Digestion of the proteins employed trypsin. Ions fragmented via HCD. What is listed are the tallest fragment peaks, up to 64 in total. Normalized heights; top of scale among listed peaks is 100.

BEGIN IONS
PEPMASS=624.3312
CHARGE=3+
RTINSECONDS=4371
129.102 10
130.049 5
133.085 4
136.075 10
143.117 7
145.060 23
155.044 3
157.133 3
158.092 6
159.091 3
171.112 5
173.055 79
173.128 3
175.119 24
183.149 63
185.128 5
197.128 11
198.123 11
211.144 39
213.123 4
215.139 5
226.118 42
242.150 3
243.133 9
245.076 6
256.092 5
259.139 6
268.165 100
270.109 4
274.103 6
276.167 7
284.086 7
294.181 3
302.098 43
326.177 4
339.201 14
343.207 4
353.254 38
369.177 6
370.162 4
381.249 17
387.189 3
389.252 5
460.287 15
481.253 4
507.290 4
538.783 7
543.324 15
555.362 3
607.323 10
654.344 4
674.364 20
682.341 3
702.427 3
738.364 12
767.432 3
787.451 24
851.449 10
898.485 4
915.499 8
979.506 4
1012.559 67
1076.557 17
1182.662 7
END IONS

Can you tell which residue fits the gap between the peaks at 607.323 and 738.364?
Gap of 131.041 observed, consistent with residue mass 131.040 for methionine (M).

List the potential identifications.
#1 GDELPLGIPQLMM(ox)ALTR: high, 95%

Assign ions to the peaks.
a2 (145.060); b2-H2O (155.044); y1-NH3 (158.092); b2 (173.055); y1 (175.119); y2-NH3 (259.139); internal PLG (268.165); a3 (274.103); y2 (276.167); b3-H2O (284.086); b3 (302.098); internal IPQ (339.201); internal LPLG (381.249); y3 (389.252); y4 (460.287); y8-H2O^2 (481.253); y9^2 (538.783); y5-CH4SO (543.324); y5 (607.323); a7 (654.344); y6-CH4SO (674.364); b7 (682.341); y6 (738.364); y7-CH4SO (787.451); y7 (851.449); y8 (979.506); y9-CH4SO (1012.559); y9 (1076.557); y11-CH4SO (1182.662)